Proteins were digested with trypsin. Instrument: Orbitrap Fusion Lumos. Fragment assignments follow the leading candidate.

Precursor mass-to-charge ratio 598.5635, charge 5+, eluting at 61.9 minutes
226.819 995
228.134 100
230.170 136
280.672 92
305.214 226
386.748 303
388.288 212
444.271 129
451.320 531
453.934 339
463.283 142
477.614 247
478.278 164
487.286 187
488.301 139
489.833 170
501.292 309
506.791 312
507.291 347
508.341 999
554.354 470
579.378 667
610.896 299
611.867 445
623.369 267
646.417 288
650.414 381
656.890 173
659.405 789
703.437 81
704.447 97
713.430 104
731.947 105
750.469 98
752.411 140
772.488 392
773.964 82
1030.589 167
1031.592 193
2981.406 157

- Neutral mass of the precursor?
  2987.781 Da, the result of (m/z minus 1.00728) times 5.

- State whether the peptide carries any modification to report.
  Yes, specifically a TMTpro tag on the N-terminus, a TMTpro tag on K2, a TMTpro tag on K11, deamidation on N14 and a TMTpro tag on K16.

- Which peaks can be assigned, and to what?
  * 451.320 = y(1)+
* 508.341 = y(2)+
* 623.369 = y(3)+
* 752.411 = y(4)+
* 656.890 = y(6)++
* 713.430 = y(7)++
* 489.833 = b(3)++
* 554.354 = b(4)++
* 610.896 = b(5)++
* 646.417 = b(6)++
* 703.437 = b(7)++
* 731.947 = b(8)++
* 773.964 = b(9)-NH3++
* 305.214 = whole tag

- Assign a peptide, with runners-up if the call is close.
  (tmtpro)-LK(tmtpro)QELANGTLK(tmtpro)QEN(deam)GK(tmtpro) (almost certain)